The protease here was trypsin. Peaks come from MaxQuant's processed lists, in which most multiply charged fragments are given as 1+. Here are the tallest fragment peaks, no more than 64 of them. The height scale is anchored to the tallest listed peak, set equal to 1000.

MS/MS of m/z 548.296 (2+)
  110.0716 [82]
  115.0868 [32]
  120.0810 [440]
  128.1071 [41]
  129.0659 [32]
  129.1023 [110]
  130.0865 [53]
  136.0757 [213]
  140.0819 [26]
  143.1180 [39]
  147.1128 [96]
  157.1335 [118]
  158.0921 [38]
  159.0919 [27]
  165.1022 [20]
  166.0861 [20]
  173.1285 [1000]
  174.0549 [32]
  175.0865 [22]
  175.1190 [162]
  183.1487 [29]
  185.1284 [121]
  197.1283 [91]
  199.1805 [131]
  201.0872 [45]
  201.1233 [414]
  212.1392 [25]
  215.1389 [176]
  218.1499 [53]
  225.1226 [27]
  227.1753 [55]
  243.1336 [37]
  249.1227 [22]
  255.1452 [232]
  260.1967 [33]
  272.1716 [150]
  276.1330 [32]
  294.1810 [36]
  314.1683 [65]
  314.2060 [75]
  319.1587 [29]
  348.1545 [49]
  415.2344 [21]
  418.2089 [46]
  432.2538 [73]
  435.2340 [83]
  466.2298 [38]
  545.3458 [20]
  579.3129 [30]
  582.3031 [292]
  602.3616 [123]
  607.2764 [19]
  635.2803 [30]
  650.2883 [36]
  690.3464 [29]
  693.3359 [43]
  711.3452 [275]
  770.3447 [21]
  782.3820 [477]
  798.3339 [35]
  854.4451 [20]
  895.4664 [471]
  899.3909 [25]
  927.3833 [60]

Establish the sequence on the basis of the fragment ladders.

Given a precursor m/z of 548.296 and a charge of 2+, the neutral mass equals 1094.577 Da.

With water plus a proton (19.018) as the starting point, the y ladder from the C-terminus reads:
y1 175.1190: +156.1012 = R
y2 272.1716: +97.0526 = P
y3 435.2340: +163.0624 = Y
y4 582.3031: +147.0691 = F
y5 711.3452: +129.0421 = E
y6 782.3820: +71.0368 = A
y7 895.4664: +113.0844 = L/I
Gap from the last y ion to MH+: 200.12 = a mass that would fit L/I + S, or T + V

b fragments, read from the N-terminus, starting with one proton (1.007):
b2 201.1233: +200.1160 = a mass that would fit L/I + S, or T + V
b3 314.2060: +113.0827 = L/I

Putting the steps together: [200.1160 Da]LAEFYPR. This is not a full sequence. Any L could be I.

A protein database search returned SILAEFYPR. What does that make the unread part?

Gap 200.1160 -> SI (200.116)
Its calculated mass is 1094.576 Da, and the precursor gives 1094.577.

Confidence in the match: firm
Assignments: 120.0810 = Imm-F, 136.0757 = Imm-Y, 157.1335 = int(LA-CO), 158.0921 = y1-NH3, 173.1285 = a2, 175.1190 = y1, 185.1284 = int(LA), 199.1805 = int(IL-CO), 201.0872 = int(AE), 201.1233 = b2, 227.1753 = int(IL), 255.1452 = y2-NH3, 272.1716 = y2, 314.1683 = int(LAE), 314.2060 = b3, 348.1545 = int(AEF), 418.2089 = y3-NH3, 435.2340 = y3, 582.3031 = y4, 693.3359 = y5-H2O, 711.3452 = y5, 782.3820 = y6, 895.4664 = y7